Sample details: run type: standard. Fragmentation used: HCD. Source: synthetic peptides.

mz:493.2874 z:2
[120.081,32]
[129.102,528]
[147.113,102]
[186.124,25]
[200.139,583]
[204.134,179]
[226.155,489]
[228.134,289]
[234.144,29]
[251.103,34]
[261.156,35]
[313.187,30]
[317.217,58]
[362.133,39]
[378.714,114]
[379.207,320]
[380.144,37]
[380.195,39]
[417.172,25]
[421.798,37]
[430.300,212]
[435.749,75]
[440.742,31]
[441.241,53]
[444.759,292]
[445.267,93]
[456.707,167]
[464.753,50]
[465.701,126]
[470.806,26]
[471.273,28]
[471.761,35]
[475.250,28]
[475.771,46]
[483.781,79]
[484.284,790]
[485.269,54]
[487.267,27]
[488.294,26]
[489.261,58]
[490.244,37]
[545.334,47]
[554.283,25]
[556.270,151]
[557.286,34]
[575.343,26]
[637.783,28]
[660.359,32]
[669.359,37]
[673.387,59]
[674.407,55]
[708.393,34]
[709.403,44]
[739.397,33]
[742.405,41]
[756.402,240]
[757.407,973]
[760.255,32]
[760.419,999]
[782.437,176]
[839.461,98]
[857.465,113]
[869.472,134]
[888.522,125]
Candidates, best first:
  PKSQDLLGK, 0.99
Modified residues: none | Precursor mass error: -0.2 ppm | Explained intensity: 51% | Precursor neutral mass: 984.560 Da | Stretches of unproven order: none
Fragment annotation:
y1-H2O 129.102
y1 147.113
y2-H2O 186.124
y2 204.134
b2 226.155
b3 313.187
y3 317.217
y4 430.300
y8-H2O^2+ 435.749
b4 441.241
y8^2+ 444.759
p-H2O^2+ 484.284
y5 545.334
b5 556.270
b6 669.359
y6 673.387
y7-H2O 742.405
y7 760.419
b7 782.437
b8 839.461
y8 888.522